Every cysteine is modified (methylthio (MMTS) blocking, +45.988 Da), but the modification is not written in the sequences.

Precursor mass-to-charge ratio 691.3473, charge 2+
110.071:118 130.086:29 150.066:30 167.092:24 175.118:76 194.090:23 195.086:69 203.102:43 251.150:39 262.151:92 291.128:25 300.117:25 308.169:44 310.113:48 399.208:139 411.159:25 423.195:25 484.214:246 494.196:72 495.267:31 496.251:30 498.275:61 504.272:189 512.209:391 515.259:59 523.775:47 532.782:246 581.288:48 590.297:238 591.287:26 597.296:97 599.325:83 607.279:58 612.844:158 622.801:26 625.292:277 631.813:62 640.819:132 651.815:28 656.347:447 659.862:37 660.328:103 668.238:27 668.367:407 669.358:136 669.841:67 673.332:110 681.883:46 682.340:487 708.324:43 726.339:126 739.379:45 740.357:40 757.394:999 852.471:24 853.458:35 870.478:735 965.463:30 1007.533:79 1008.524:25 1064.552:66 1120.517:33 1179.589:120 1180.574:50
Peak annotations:
ion	m/z
y7	757.394
y8	870.478
prec-H2O^2+	682.340
y6	656.347
b5	512.209
b6	625.292
a5	484.214
y10^2+	532.782
y11^2+	590.297
y9^2+	504.272
y3	399.208
y12^2+	640.819
b7	726.339
y11	1179.589
H immonium	110.071
a6	597.296
y2	262.151
y5	599.325
y9	1007.533
y1	175.118
b5-H2O	494.196
GH internal	195.086
y10	1064.552
y12-H2O^2+	631.813
y4	498.275
b6-H2O	607.279
DGH internal	310.113
y11-H2O^2+	581.288
y10-H2O^2+	523.775
y7-H2O	739.379
GHL internal	308.169
b2	203.102
b7-H2O	708.324
HL internal	251.150
y8-NH3	853.458
y9-H2O^2+	495.267
b10-H2O	965.463
b3-H2O	300.117
TDGH internal	411.159
DGHL internal	423.195
GH-CO internal	167.092
y8-H2O	852.471
Proposed peptide: TTDGHLTGTVHSR
Estimated confidence: very strong
Share of listed intensity explained: 81%
Bond coverage: 12 of 12
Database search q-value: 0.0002
Protein match: N-acyl-aromatic-L-amino acid amidohydrolase (carboxylate-forming) (Acy3, Q5M876)
Residues: 234-246
Protein's organism: Rattus norvegicus
Observed mass: 1380.680 Da
Order not fixed by the main ion series: none

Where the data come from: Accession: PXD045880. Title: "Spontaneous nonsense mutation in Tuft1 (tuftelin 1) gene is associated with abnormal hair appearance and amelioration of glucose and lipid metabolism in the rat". In terms of species, the sample is from Rattus norvegicus. Recorded for this sample: strain: BXH6 recombinant inbred; material: liver; genotype: wild type. Protein cleavage by trypsin. The mass spectrometer used was Orbitrap Exploris 480, with HCD as the fragmentation method.